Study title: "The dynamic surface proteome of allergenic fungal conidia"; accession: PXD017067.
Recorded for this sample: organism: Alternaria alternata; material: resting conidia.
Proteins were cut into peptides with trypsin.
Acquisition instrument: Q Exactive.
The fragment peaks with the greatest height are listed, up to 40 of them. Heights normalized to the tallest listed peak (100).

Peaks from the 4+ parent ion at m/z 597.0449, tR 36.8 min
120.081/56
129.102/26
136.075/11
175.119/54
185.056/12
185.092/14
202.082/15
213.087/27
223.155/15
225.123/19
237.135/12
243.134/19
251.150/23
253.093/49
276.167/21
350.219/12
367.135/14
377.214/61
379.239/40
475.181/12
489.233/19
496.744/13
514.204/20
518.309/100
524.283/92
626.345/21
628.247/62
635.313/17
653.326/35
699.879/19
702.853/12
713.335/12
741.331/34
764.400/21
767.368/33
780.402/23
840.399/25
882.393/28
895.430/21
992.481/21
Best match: HDGGFNIVHLKDAVDNEFTTR
Confidence: 99%
Molecular formula: C104H157N31O34
Theoretical neutral mass: 2384.1509 Da
Precursor error: -0.2 ppm
Explained intensity: 62%
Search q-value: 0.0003
Source protein: 40S ribosomal protein S4 (AA0117_g1946, A0A177E256)
Neutral mass: 2384.150 Da
Peak identities:
y_1+	175.119
y_2+	276.167
y_3+	377.214
y_4+	524.283
y_5+	653.326
y_6+	767.368
y_7+	882.393
b_2+	253.093
b_4+	367.135
b_5+	514.204
b_6+	628.247
b_7+	741.331
b_8+	840.399
b_9++	489.233
b_13++	702.853
y_5-H2O+	635.313
a_7+	713.335
internal HL-CO	223.155
internal VH	237.135
internal HL	251.150
internal IVH	350.219
F immonium	120.081